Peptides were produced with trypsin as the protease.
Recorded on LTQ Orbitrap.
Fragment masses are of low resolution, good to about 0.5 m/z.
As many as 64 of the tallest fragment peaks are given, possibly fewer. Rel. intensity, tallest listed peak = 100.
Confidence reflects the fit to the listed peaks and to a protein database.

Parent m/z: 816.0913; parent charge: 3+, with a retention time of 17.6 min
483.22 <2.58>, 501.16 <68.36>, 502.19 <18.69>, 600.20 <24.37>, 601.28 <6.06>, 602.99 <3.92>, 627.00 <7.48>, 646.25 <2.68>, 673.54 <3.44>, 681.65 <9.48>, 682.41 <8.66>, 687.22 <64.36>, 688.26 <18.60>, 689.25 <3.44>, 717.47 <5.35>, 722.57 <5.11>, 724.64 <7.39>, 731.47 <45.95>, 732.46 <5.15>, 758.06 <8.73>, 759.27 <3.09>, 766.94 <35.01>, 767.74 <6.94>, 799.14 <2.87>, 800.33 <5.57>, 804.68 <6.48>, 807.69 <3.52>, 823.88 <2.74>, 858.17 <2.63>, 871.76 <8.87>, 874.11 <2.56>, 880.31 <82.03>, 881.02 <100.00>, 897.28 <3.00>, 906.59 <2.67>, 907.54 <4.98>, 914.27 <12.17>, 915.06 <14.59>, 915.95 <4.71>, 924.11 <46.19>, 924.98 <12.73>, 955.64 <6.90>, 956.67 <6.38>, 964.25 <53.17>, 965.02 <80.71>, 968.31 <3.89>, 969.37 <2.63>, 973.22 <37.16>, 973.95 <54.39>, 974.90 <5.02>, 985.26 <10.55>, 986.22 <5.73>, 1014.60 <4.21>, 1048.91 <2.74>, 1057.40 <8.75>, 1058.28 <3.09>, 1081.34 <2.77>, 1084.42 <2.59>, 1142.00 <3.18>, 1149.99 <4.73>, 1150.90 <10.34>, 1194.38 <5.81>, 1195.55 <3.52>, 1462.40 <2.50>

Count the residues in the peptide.
25 amino acid residues.

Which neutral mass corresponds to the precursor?
First m/z − 1.00728, then × 3: 2445.252 Da.

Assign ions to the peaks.
y(5) (501.16), y(6) +V (600.20), y(7) +S (687.22), y(8) +I (800.33), y(9) +N (914.27), y(10) +A (985.26), y(11) +V (1084.42), b(12) (1194.38), b(13)^2 +P (646.25), b(14)^2 +A (681.65), b(15)^2 +V (731.47), b(16)^2 +A (766.94), b(17)^2 +N (823.88), b(18)^2 +I (880.31), b(19)^2 +S (924.11), b(20)^2 +V (973.95), b(22)^2 +PA (1057.40), b(24)^2 +GE (1150.90), y(5)-H2O (483.22), b(19)-H2O^2 (915.06), b(16)-H2O^2 or y(23)-H2O^3 (758.06), b(18)-H2O^2 or b(18)-NH3^2 (871.76), y(5) 13C (502.19), y(6) 13C (601.28), y(7) 13C (688.26), y(10) 13C (986.22), b(12) 13C (1195.55)

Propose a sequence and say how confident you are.
GVTILTHGGDENPAVANISVPAGEK [firm]

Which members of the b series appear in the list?
b12, b13, b14, b15, b16, b17, b18, b19, b20, b22 and b24.